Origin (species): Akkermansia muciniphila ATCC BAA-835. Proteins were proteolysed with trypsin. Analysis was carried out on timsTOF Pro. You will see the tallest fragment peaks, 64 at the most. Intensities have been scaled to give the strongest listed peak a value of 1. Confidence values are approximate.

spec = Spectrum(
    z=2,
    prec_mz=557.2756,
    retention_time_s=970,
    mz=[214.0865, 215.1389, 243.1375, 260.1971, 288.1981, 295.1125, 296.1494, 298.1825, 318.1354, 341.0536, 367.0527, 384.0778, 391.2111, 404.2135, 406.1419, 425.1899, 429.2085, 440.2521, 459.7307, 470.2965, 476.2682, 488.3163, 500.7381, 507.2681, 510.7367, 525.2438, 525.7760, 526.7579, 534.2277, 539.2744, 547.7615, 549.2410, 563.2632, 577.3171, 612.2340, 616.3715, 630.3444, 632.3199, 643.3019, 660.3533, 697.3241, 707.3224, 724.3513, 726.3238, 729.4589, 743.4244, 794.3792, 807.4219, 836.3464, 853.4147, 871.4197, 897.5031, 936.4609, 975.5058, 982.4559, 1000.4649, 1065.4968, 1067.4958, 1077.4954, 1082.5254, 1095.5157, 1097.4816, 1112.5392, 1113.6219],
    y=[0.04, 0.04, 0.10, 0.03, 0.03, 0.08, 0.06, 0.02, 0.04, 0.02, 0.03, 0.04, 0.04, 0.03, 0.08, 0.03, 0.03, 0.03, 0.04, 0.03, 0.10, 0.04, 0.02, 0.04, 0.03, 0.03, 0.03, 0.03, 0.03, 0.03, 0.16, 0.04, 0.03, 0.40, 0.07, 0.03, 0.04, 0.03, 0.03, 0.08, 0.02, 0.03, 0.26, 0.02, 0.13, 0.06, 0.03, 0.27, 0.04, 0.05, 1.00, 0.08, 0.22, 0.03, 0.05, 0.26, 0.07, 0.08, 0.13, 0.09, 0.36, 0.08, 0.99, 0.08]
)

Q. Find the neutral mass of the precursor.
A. 1112.537 Da, which is the difference m/z − 1.00728 multiplied by 2.

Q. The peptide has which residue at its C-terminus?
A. K, lysine.

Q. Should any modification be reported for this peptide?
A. Yes; oxidation on M4.

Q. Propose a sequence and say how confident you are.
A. IEFM(+15.99)TSELK
Conf.: near certain, 99%

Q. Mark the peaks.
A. 260.1971 is y2; 476.2682 is y4; 577.3171 is y5; 724.3513 is y6; 871.4197 is y7; 1000.4649 is y8; 500.7381 is y8++; 243.1375 is b2; 660.3533 is y6-CH4SO; 707.3224 is y6-NH3; 807.4219 is y7-CH4SO; 853.4147 is y7-H2O; 936.4609 is y8-CH4SO; 982.4559 is y8-H2O; 836.3464 is b7-H2O; 215.1389 is a2

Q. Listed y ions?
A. y2, y4, y5, y6, y7 and y8.